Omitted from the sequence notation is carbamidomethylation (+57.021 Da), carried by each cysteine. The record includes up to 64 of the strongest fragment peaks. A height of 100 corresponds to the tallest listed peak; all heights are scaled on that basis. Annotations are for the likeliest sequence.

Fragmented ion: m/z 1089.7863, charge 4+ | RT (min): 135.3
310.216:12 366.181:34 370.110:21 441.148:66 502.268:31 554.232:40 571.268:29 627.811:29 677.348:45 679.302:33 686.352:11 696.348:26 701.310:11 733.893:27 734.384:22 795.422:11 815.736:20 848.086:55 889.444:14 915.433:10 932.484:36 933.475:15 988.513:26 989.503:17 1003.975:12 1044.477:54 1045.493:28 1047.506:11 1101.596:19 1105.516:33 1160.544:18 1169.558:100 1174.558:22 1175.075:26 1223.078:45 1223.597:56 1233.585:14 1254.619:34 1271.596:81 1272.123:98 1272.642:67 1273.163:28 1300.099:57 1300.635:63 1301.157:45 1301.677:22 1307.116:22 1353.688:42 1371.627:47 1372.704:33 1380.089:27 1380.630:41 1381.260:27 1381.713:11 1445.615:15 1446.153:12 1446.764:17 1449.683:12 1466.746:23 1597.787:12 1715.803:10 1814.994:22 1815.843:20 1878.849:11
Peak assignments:
ion	m/z
y22^2	1271.60
y22^3	848.09
b9	1044.48
y24-NH3^2	1371.63
y21^2	1223.08
b12^2	677.35
b12	1353.69
y8	932.48
b3	366.18
b11	1254.62
y6-NH3	679.30
y4	502.27
b11^2	627.81
b10^2	571.27
b13^2	733.89
y6	696.35
b13	1466.75
y20^2	1174.56
y13-NH3^2	734.38
y21^3	815.74
internal-PLV	310.22
b14	1597.79
y17^2	1003.98
y12^2	686.35
y7	795.42
y9	1047.51
b8	915.43
y15	1715.80
Leading candidate: DHLPPPEEEPLVLMCGPPPMIQYACLPNLDHVGHPTER
Estimated confidence: 0.99
PTMs: only the fixed ones
Chemical formula: C192H295N51O57S4
Monoisotopic mass: 4355.0636 Da
Bond coverage: 19 of 37
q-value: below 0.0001
Neutral mass: 4355.116 Da
Order taken from the database: D1-L3, P4-E8, C15-G16, P19-I21, Q22-Y23, A24-L26, P27-L29, G33-H34, P35-R38

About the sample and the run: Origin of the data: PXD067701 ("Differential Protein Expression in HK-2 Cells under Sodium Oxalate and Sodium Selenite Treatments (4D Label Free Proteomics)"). This sample is of Homo sapiens origin. The sample: strain: HK-2; material: cells. Proteins were cut into peptides with trypsin. The instrument in this experiment was Q Exactive; ions were fragmented by HCD.